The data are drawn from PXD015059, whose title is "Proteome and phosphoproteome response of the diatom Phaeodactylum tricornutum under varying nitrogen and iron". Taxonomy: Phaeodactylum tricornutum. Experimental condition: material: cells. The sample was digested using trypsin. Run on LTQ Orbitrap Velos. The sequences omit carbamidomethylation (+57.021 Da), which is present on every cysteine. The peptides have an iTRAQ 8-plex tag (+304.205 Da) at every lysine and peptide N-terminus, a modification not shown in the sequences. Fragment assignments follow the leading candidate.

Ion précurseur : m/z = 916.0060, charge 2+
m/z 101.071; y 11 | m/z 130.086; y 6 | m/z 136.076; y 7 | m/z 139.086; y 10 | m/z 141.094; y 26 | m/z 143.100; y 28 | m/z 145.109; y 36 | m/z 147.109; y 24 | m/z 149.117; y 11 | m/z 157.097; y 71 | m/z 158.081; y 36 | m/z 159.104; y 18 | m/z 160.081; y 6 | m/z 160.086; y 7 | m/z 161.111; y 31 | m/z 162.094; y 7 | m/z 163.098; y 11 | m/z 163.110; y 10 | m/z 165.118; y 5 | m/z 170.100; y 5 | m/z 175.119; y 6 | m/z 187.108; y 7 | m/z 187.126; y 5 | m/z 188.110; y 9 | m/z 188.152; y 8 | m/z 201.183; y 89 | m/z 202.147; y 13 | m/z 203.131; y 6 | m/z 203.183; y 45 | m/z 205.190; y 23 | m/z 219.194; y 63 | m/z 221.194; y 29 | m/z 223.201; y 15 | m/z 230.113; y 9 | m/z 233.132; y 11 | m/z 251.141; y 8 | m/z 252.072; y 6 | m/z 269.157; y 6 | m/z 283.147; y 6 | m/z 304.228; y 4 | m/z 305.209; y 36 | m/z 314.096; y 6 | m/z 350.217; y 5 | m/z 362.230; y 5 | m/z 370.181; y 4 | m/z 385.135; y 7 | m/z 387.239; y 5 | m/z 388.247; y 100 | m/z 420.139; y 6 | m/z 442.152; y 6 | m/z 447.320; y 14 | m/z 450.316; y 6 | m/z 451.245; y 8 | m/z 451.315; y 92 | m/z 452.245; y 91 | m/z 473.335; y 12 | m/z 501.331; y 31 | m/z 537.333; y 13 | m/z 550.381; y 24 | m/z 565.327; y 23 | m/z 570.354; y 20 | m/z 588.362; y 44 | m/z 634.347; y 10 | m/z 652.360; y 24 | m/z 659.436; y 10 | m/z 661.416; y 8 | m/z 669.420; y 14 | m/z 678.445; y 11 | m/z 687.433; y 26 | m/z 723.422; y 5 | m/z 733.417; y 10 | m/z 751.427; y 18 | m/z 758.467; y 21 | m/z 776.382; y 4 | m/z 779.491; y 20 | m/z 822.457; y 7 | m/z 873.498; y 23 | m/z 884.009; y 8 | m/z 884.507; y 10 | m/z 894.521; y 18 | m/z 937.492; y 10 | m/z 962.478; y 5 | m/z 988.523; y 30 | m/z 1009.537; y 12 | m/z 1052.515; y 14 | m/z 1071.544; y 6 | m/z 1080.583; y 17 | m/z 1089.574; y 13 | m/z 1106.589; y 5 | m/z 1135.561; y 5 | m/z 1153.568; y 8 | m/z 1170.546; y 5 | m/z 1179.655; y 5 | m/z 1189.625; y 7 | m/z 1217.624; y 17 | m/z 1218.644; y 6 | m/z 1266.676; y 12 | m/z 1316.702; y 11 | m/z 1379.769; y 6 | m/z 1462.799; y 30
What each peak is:
y(1)	451.315
y(2)	550.381
y(3)	678.445
y(4)	779.491
y(5)	894.521
y(6)	1009.537
y(7)	1080.583
y(8)	1179.655
y(9)	1266.676
y(10)	1379.769
b(1)	452.245
b(2)	565.327
b(3)	652.360
b(4)	751.427
b(5)	822.457
b(6)	937.492
b(7)	1052.515
b(8)	1153.568
y(3)-NH3	661.416
b(2)-CH4SO	501.331
b(3)-CH4SO	588.362
b(3)-H2O	634.347
b(4)-CH4SO	687.433
b(4)-H2O	733.417
b(5)-CH4SO	758.467
b(6)-CH4SO	873.498
b(7)-CH4SO	988.523
b(8)-H2O	1135.561
b(9)-CH4SO	1217.624
a(2)	537.333
prec-CH4SO(2+)	884.009
immonium Q	101.071
intact tag	305.209
prec-CH4SO(2+) isotope	884.507
Proposed sequence: M[Oxidation]ISVADDTQVK
Estimated confidence: 99%
Other contenders: n/a
PTMs: oxidation on M1; Monoisotopic mass: 1830.0018 Da; Mass error: -2.4 ppm; Share of listed intensity explained: 41%; Cleavages seen: 10 of 10; Protein match: Uncharacterized protein (Rab2, B7G5M5); Observed mass: 1829.997 Da